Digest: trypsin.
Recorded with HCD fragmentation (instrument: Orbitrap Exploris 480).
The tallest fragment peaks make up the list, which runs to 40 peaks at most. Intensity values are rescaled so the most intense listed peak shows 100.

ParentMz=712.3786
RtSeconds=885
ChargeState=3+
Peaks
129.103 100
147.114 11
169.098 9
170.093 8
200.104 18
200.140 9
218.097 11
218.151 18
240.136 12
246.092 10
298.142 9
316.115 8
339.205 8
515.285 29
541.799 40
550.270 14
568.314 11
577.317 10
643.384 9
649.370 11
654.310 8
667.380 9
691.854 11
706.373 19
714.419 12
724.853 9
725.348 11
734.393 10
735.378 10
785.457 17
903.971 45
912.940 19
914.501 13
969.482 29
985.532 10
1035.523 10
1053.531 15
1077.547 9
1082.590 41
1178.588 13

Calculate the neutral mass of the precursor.
2134.114 Da, the result of (m/z minus 1.00728) times 3.

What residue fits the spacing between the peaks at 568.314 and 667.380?
A gap of 99.066 fits valine (V), residue mass 99.068.

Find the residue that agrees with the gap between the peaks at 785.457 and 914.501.
Difference 129.044, in line with glutamate (E) (residue mass 129.043).

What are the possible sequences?
EAKPAAVAEDAPAEAAKPAEAK (prob. 99%)

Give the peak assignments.
y1-H2O+ (129.10), y1+ (147.11), internal PA (169.10), y2-H2O+ (200.14), y2+ (218.15), b5-H2O++ (240.14), internal PAE (298.14), internal AED (316.12), internal PAAV (339.21), y5+ (515.29), y11++ (541.80), b6+ (568.31), y12++ (577.32), y6+ (643.38), b7-H2O+ (649.37), b7+ (667.38), precursor-H2O+++ (706.37), y7+ (714.42), y8+ (785.46), y19++ (903.97), y9+ (914.50), y10+ (985.53), b11-H2O+ (1035.52), b11+ (1053.53), y11+ (1082.59)

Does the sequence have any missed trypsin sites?
None.

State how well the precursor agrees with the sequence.
The computed m/z is 712.3708; the error is therefore +10.9 ppm.

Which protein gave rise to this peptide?
Heterodisulfide reductase subunit A (C3Y92_17695, A0A4P6HU23, Solidesulfovibrio carbinolicus), residues 319 to 340.

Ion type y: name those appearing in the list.
y1, y2, y5, y6, y7, y8, y9, y10, y11, y12 and y19.